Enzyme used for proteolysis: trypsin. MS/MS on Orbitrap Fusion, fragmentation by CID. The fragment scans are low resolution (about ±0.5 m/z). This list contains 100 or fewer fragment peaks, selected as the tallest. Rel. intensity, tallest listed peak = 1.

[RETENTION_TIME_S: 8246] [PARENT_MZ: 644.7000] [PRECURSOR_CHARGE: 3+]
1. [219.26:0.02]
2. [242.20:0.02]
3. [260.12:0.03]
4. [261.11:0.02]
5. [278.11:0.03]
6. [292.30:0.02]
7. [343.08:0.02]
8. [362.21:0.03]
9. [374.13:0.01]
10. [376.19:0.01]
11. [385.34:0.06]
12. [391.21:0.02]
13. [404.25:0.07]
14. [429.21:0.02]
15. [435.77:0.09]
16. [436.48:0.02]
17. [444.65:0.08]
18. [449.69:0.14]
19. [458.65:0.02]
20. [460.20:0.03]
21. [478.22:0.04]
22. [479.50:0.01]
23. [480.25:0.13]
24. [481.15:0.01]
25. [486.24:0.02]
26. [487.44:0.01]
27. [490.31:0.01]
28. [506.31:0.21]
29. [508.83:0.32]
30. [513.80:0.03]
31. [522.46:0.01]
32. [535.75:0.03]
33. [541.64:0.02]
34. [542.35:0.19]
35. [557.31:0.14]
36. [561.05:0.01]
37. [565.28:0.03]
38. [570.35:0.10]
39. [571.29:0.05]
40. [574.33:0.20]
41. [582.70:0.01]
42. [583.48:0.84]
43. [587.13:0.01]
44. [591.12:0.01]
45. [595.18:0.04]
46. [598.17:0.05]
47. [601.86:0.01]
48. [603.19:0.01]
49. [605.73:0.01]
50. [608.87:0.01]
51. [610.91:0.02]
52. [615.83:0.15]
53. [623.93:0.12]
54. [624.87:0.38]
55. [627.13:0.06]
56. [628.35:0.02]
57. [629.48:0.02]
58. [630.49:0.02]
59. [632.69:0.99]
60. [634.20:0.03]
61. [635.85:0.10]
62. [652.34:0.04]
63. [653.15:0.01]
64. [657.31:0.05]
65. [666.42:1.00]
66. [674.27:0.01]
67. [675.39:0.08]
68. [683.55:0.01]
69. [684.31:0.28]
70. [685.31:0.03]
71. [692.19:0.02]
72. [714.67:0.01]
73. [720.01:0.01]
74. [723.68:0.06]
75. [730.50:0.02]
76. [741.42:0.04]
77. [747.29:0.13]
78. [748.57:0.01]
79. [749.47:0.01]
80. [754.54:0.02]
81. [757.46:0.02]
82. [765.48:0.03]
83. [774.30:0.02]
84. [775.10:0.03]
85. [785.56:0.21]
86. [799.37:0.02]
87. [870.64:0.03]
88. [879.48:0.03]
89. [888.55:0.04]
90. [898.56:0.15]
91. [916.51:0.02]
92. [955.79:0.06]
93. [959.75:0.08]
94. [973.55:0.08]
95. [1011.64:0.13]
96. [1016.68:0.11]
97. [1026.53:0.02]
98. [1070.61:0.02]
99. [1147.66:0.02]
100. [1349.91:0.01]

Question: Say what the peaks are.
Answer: y_3 385.34; y_4 486.24; y_5 583.48; y_6 684.31; y_7 785.56; y_8 916.51; y_9 973.55; b_3 557.31; b_5 741.42; b_6 888.55; b_7 959.75; b_8 1016.68; b_8²⁺ 508.83; b_9²⁺ 574.33; b_10²⁺ 624.87; b_11²⁺ 675.39; y_8-H2O 898.56; b_10-H2O²⁺ 615.83; b_13-H2O²⁺ 765.48; b_11-H2O²⁺ or y_6-H2O 666.42; y_6 M+1 685.31

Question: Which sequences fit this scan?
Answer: {"(+229.16)-TLLPSFAGMTTPTPLR": 0.99}

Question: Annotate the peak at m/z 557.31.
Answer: The signal at m/z 557.31 corresponds to b_3, namely the first 3 residues (TLL), charge 1+.